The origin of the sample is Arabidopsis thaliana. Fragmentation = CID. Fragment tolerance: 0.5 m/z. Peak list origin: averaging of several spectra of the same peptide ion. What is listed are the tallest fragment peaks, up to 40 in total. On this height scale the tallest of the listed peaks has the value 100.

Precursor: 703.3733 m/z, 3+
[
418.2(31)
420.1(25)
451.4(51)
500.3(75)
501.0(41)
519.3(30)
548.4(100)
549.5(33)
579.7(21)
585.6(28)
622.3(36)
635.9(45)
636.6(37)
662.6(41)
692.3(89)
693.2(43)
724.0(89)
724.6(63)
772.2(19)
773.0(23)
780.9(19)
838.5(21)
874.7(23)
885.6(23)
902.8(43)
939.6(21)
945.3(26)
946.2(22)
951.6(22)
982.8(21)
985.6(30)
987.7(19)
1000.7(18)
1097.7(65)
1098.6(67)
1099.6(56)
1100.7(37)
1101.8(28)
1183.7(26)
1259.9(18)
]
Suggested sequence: [+304.2054]-SGAC[+57.0215]SAFLANYNPK[+304.2054]
Probability: 0.99
Calculated mass: 2107.0982 Da
Bond coverage: 7 of 13
Species: Arabidopsis thaliana
Peak assignments:
  451.4 y1
  548.4 y2
  549.5 y2 M+1
  585.6 b9++
  635.9 y8++
  662.6 y3
  724.0 b11++
  772.2 b12-H2O++
  780.9 b12++
  838.5 b6
  939.6 y5
  985.6 b7
  1098.6 b8
  1099.6 b8 M+1